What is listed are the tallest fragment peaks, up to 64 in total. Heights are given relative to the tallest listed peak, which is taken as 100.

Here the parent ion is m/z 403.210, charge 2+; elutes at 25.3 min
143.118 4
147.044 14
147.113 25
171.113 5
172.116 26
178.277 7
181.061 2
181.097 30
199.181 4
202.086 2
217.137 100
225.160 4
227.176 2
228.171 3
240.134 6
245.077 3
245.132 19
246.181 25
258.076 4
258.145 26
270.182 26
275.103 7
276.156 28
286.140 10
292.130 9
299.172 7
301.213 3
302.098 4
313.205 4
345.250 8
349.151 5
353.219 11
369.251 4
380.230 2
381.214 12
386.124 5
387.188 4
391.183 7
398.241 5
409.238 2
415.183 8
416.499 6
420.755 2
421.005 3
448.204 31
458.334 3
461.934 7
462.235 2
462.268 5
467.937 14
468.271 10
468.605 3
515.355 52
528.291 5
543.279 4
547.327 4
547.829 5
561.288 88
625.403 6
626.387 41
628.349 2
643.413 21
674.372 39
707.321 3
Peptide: MLLGDEK
Estimated confidence: very strong
Elemental formula: C34H60N8O12S
Share of listed intensity explained: 49%
Cleavages seen: 6 of 6
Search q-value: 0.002
Organism: Homo sapiens
Precursor neutral mass: 804.405 Da
Order taken from the database: none
Ions assigned: 143.118 -> int. LG-CO | 147.113 -> y1 | 171.113 -> int. LG | 199.181 -> int. LL-CO | 217.137 -> a2 | 227.176 -> int. LL | 245.077 -> int. DE | 245.132 -> b2 | 258.145 -> y2-H2O | 276.156 -> y2 | 286.140 -> int. LGD | 302.098 -> int. GDE | 391.183 -> y3 | 415.183 -> int. LGDE | 448.204 -> y4 | 543.279 -> y5-H2O | 561.288 -> y5 | 674.372 -> y6
Probable second peptide in the scan: YQGLVVK (2+), giving 246.181 -> y2 | 292.130 -> b2 | 345.250 -> y3 | 349.151 -> b3 | 458.334 -> y4 | 462.235 -> b4 | 515.355 -> y5 | 643.413 -> y6

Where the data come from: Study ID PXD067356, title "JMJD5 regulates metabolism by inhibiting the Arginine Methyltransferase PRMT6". Species listed for the study: Homo sapiens and Mus musculus. The sample: genotype: JMJD5 catalytically dead mutant. Digested with trypsin. Spectra were recorded on Orbitrap Fusion Lumos using HCD fragmentation.